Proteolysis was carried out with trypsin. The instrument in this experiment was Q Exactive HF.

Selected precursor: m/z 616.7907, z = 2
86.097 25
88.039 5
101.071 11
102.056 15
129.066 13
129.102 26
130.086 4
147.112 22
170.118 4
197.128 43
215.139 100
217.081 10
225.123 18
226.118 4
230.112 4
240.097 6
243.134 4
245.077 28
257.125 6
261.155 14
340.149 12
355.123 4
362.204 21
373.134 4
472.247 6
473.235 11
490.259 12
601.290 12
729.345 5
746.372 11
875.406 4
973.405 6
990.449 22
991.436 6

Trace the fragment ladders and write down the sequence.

For the precursor at m/z 616.7907 in charge state 2+, the neutral mass is 1231.567 Da.

Starting from water plus a proton (19.018), the y series reads from the C-terminus:
y1 147.112: +128.094 = K
y2 261.155: +114.043 = N
y3 362.204: +101.049 = T
y4 490.259: +128.055 = Q
y6 746.372: +256.113 = perhaps Q + Q
y7 875.406: +129.034 = E
y8 990.449: +115.043 = D
From the final y ion to the full peptide (MH+): 242.13 = a gap (could be E + L/I, or K + N, in either order)

Partial sequence: {242.13}DE{256.113}QTNK.

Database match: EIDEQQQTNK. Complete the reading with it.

242.13 Da is EI, whose residues add up to 242.127.
256.113 Da is QQ, whose residues add up to 256.117.
Its calculated mass is 1231.568 Da, and the precursor gives 1231.567.

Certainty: secure, 99%
Peak assignments:
- 86.097: immonium L/I
- 88.039: immonium D
- 101.071: immonium Q
- 102.056: a1
- 129.102: y1-18
- 130.086: y1-17
- 147.112: y1
- 215.139: a2
- 217.081: internal DE-28
- 225.123: b2-18
- 230.112: internal QT
- 243.134: b2
- 245.077: internal DE
- 257.125: internal QQ
- 261.155: y2
- 340.149: b3-18
- 355.123: internal DEQ-18
- 362.204: y3
- 373.134: internal DEQ
- 472.247: y4-18
- 473.235: y4-17
- 490.259: y4
- 601.290: y5-17
- 729.345: y6-17
- 746.372: y6
- 875.406: y7
- 973.405: y8-17
- 990.449: y8